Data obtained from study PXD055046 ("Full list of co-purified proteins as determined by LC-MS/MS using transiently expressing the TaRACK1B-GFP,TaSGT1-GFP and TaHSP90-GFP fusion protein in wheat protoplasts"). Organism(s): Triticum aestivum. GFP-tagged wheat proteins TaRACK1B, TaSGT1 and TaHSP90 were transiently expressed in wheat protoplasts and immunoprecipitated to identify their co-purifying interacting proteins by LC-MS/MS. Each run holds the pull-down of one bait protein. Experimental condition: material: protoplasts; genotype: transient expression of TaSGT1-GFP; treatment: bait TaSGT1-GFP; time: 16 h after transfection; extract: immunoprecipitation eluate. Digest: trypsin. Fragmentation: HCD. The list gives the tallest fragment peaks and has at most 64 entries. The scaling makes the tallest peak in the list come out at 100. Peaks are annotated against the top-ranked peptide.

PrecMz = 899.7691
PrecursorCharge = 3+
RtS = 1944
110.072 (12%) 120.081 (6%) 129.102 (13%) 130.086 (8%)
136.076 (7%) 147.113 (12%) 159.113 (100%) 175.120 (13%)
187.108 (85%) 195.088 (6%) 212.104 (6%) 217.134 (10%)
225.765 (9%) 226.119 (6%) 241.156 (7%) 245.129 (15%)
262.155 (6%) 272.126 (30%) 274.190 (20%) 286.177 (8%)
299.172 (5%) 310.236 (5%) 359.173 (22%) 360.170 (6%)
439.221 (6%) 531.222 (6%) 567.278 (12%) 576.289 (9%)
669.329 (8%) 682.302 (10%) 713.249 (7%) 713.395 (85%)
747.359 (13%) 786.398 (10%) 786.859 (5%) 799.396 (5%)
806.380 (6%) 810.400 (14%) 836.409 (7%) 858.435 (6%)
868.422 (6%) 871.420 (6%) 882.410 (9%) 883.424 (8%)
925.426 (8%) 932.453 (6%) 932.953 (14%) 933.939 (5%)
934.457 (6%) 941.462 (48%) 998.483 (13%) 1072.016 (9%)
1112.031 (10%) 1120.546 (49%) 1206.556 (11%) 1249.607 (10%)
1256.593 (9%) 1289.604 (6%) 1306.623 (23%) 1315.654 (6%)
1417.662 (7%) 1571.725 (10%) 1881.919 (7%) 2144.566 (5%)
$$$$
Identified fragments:
| m/z | ion |
|---|---|
| 147.113 | y1 +K |
| 439.221 | y3 +YE |
| 567.278 | y4 +Q |
| 682.302 | y5 +D |
| 810.400 | y6 +K |
| 925.426 | y7 +D |
| 1249.607 | y10 +PQV |
| 1306.623 | y11 +G |
| 1571.725 | y13 +HQ |
| 1881.919 | y16 +PNV |
| 941.462 | y16^2+ |
| 998.483 | y17^2+ +N |
| 1072.016 | y18^2+ +F |
| 1120.546 | y19^2+ +P |
| 1206.556 | y21^2+ +GD |
| 187.108 | b2 +SV |
| 286.177 | b3 +V |
| 129.102 | y1-18 |
| 130.086 | y1-17 |
| 1289.604 | y11-17 |
| 1417.662 | y12-17 |
| 932.453 | y16-18^2+ |
| 932.953 | y16-17^2+ |
| 1112.031 | y19-17^2+ |
| 159.113 | a2 |
| 212.104 | int. NP |
| 217.134 | int. PF-28 |
| 226.119 | int. PQ |
| 245.129 | int. PF |
| 272.126 | int. VGD |
| 359.173 | int. PFN |
| 576.289 | int. PNVHQ |
| 110.072 | H immonium |
| 120.081 | F immonium |
| 136.076 | Y immonium |
Rank 1: SVVGDPFNPNVHQGPQVDKDQYEK (99%)
Calculated mass: 2696.2831 Da
Backbone bonds with an ion: 15 of 23
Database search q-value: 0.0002
Neutral mass: 2696.285 Da
Order not fixed by the main ion series: S1-V2, G4-D5, P9-V11, H12-Q13, P15-V17, Y22-E23